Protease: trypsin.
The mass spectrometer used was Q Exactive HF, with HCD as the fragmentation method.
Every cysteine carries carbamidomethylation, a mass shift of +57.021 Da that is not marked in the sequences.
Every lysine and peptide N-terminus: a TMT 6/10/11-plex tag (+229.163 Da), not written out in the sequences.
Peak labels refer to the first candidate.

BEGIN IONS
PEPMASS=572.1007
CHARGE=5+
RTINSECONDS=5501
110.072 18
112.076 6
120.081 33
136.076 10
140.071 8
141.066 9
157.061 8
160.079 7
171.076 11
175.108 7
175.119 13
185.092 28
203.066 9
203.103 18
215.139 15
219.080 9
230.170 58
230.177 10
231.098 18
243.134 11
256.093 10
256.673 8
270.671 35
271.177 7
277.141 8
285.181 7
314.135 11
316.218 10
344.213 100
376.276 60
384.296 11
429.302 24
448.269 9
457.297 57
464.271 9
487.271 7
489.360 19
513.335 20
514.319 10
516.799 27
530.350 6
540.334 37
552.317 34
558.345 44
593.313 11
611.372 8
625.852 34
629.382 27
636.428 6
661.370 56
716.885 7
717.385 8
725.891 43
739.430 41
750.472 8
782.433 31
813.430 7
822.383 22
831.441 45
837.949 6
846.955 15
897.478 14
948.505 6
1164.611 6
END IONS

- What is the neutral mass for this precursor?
  With 1.00728 as the proton mass, (m/z − 1.00728) × 5 = 2855.467 Da.

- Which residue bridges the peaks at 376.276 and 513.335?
  The spacing comes out at 137.059. That corresponds to histidine (H), residue mass 137.059.

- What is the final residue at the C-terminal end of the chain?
  Residue: lysine (K).

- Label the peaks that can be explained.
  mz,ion
376.276,y1+
513.335,y2+
739.430,y4+
448.269,y5++
516.799,y6++
552.317,y7++
625.852,y8++
661.370,y9++
725.891,y10++
782.433,y11++
846.955,y12++
897.478,y13++
344.213,b1+
457.297,b2+
558.345,b3+
629.382,b4+
831.441,b6+
716.885,y10-H2O++
837.949,y12-H2O++
540.334,b3-H2O+
611.372,b4-H2O+
813.430,b6-H2O+
316.218,a1+
429.302,a2+
530.350,a3+
175.108,internal TT-CO
185.092,internal TT-H2O
203.066,internal SD
203.103,internal TT
215.139,internal LT
231.098,internal TE
243.134,internal EL
110.072,imm H
120.081,imm F
230.170,tag ion
717.385,y10-H2O++ isotope

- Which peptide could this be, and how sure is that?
    NLTASDMTTELEAFAHRPEHK	high

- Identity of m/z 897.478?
  m/z 897.478 = y13++; the last 13 residues (TELEAFAHRPEHK), charge 2+.

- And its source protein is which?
  Caspase-1 (CASP1, P29466), residues 205 to 225.

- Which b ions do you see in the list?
  b1, b2, b3, b4 and b6.